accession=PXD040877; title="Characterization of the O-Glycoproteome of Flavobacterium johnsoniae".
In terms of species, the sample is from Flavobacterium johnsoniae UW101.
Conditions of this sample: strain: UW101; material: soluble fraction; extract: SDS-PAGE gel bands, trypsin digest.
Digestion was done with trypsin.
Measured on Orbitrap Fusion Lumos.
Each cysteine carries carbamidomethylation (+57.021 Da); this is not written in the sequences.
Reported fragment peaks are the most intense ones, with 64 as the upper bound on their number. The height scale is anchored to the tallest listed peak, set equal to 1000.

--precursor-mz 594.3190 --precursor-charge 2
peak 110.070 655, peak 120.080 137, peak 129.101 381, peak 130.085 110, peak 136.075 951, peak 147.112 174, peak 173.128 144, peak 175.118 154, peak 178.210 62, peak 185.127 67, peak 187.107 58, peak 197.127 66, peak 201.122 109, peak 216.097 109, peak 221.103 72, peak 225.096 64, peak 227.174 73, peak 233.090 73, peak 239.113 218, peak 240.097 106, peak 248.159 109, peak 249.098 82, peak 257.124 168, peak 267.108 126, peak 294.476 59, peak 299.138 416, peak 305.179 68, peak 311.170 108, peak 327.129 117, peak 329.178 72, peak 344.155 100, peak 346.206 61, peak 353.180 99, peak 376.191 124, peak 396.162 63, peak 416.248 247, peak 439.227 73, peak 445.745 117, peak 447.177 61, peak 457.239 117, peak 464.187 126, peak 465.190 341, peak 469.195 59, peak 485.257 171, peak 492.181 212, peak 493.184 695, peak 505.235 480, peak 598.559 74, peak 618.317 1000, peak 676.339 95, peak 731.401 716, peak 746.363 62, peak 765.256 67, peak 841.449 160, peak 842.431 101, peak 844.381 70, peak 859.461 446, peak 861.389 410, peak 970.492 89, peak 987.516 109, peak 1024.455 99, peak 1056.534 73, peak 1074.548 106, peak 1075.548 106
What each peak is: 618.32 (y5); 731.40 (y6); 505.24 (y4); 859.46 (y7); 485.26 (y8-H2O^2); 841.45 (y7-H2O); 175.12 (y1); 173.13 (a2); 376.19 (y3); 457.24 (b4); 201.12 (b2); 987.52 (y8); 311.17 (b3-H2O); 1075.55 (y9 iso1); 1074.55 (y9); 842.43 (y7-NH3); 344.16 (internal SQQ); 970.49 (y8-NH3); 1056.53 (y9-H2O); 439.23 (b4-H2O); 329.18 (b3)
Candidates:
- LSQQIIENSR (99%)
Modified residues: none
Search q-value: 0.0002
Source protein: DNA 3'-5' helicase (Fjoh_3773, A5FDD0)
Protein positions: 643-652
Taxon: Flavobacterium johnsoniae